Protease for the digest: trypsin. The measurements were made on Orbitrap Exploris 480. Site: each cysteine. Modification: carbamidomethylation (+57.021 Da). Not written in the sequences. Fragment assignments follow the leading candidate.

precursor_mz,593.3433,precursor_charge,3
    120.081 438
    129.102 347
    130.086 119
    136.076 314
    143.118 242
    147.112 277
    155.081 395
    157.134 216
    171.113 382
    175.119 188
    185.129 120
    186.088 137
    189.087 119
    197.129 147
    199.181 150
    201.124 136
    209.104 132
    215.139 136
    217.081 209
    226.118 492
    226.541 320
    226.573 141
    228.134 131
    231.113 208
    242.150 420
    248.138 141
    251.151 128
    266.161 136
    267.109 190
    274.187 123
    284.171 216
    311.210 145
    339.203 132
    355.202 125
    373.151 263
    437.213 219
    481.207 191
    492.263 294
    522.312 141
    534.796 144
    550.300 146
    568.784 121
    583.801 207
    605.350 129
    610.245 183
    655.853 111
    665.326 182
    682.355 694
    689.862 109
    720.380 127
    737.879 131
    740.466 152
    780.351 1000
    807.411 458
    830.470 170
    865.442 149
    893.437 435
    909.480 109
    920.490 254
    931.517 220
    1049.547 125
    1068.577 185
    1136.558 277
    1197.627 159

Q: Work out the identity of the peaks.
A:
- y1, 175.119
- y2, 274.187
- y7, 830.470
- y8, 931.517
- y9, 1068.577
- y9++, 534.796
- y10, 1197.627
- y11++, 655.853
- b2, 171.113
- b3, 242.150
- a2, 143.118

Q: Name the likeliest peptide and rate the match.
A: LGAIILEHTSNIIEVR (99%)

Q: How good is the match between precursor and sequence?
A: Theory gives m/z 593.3439; the error is then -1.0 ppm.

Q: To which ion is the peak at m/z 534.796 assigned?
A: The peak at m/z 534.796 belongs to y9++, i.e. the last 9 residues (HTSNIIEVR), charge 2+.

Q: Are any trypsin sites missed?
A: None.

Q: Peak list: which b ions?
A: b2 and b3.